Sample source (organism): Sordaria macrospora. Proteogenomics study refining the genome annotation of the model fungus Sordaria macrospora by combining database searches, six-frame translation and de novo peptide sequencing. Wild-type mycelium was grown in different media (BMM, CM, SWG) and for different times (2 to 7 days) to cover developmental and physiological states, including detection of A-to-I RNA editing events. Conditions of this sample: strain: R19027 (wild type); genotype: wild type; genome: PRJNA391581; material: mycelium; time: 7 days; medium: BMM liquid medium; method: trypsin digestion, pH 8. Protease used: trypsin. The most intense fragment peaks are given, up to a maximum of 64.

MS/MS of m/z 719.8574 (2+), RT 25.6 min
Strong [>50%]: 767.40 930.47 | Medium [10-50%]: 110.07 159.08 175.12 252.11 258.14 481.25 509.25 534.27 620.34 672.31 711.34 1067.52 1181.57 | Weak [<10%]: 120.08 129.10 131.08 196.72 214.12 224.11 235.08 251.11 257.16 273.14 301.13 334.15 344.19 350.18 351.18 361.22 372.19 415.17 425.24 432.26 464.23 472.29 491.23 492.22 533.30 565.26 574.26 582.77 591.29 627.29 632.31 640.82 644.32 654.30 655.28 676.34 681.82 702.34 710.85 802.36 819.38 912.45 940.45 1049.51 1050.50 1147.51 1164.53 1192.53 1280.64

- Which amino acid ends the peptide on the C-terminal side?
  Arginine, written R.

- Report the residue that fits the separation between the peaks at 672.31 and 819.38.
  The separation is 147.07, consistent with phenylalanine (F) at residue mass 147.07.

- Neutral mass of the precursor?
  The value is 1437.700 Da, the product of (m/z − 1.00728) and 2.

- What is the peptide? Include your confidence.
  SAVNHYFSTASVR - 0.99

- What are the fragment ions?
  - 110.07: H immonium
- 120.08: F immonium
- 131.08: a2
- 159.08: b2
- 175.12: y1
- 214.12: VN internal
- 224.11: NH-CO internal
- 252.11: NH internal
- 257.16: y2-NH3
- 258.14: b3
- 273.14: HY-CO internal
- 301.13: HY internal
- 344.19: y3-NH3
- 351.18: VNH internal
- 361.22: y3
- 372.19: b4
- 415.17: NHY internal
- 432.26: y4
- 481.25: a5
- 491.23: b5-H2O
- 492.22: b5-NH3
- 509.25: b5
- 533.30: y5
- 534.27: y9++
- 574.26: b11-H2O++
- 582.77: y10-NH3++
- 591.29: y10++
- 620.34: y6
- 632.31: y11-NH3++
- 640.82: y11++
- 644.32: a6
- 654.30: b6-H2O
- 655.28: b6-NH3
- 672.31: b6
- 676.34: y12++
- 710.85: prec-H2O++
- 711.34: prec-NH3++
- 767.40: y7
- 819.38: b7
- 912.45: y8-H2O
- 930.47: y8
- 1049.51: y9-H2O
- 1050.50: y9-NH3
- 1067.52: y9
- 1147.51: b11-H2O
- 1164.53: y10-NH3
- 1181.57: y10
- 1280.64: y11

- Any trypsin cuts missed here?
  None were missed.

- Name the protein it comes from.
  Cytochrome P450 (SMACR_05258, A0A8S8ZUG8), residues 144 to 156.

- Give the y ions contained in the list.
  y1, y3, y4, y5, y6, y7, y8, y9, y10, y11 and y12.